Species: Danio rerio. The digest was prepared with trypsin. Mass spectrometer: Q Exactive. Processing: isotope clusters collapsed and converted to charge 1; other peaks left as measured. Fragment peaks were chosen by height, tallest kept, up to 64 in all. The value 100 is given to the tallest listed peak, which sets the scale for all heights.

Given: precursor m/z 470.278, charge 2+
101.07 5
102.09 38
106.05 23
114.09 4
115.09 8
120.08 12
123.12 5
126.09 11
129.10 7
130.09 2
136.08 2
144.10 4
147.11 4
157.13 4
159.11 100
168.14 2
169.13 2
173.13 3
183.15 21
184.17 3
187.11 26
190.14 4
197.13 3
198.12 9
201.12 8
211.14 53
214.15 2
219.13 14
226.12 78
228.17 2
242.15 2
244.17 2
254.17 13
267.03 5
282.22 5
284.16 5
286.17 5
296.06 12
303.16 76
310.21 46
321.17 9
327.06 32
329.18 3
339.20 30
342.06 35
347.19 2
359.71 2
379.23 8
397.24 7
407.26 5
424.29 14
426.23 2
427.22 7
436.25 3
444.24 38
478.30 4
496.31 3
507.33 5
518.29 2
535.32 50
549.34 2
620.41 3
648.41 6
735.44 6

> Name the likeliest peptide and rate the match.
SVPLVPQLS
Probability: 99%
Alternative assignments: -

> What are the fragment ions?
y1 106.05; y2 219.13; y3 347.19; y4 444.24; b2 187.11; b3 284.16; b4 397.24; b5 496.31; y2-18 201.12; y3-18 329.18; y4-18 426.23; y4-17 427.22; y7-18 735.44; b4-18 379.23; b5-18 478.30; a2 159.11; int VPL 310.21; int PQL 339.20; int PLVP 407.26; int PLVPQ 535.32; int PLVPQL 648.41; immonium Q 101.07

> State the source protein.
Vitellogenin 6 precursor (vtg6, A0A8M1NG90), residues 941 to 949.

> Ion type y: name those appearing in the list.
y1, y2, y3 and y4.